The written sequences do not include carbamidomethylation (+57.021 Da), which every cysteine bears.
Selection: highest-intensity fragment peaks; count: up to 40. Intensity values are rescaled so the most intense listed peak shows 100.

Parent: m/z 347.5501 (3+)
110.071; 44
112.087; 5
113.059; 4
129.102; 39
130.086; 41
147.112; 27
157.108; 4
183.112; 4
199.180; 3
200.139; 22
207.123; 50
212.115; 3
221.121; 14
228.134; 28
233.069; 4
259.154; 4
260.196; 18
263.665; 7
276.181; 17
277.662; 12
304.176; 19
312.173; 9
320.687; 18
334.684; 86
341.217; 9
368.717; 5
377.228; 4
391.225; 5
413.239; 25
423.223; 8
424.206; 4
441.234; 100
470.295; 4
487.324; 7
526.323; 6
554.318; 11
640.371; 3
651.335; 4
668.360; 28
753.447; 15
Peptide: RFHINLLK (secure)
Modifications: none
Error: -0.6 ppm
Intensity explained: 81%
Bond coverage: 6 of 7
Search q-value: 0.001
Measured neutral mass: 1039.628 Da
Fragment annotation: 147.11 (y1); 260.20 (y2); 487.32 (y4); 304.18 (b2); 441.23 (b3); 221.12 (b3(2+)); 554.32 (b4); 277.66 (b4(2+)); 668.36 (b5); 334.68 (b5(2+)); 391.23 (b6(2+)); 129.10 (y1-18); 130.09 (y1-17); 470.30 (y4-17); 423.22 (b3-18); 424.21 (b3-17); 212.12 (b3-18(2+)); 651.34 (b5-17); 276.18 (a2); 413.24 (a3); 526.32 (a4); 200.14 (internal IN-28); 228.13 (internal IN); 341.22 (internal INL); 110.07 (imm H); 112.09 (imm R-17)

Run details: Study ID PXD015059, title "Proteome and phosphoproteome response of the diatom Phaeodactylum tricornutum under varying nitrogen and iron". Sample conditions: organism: Phaeodactylum tricornutum; material: cells. Enzyme: trypsin. The instrument was LTQ Orbitrap Velos.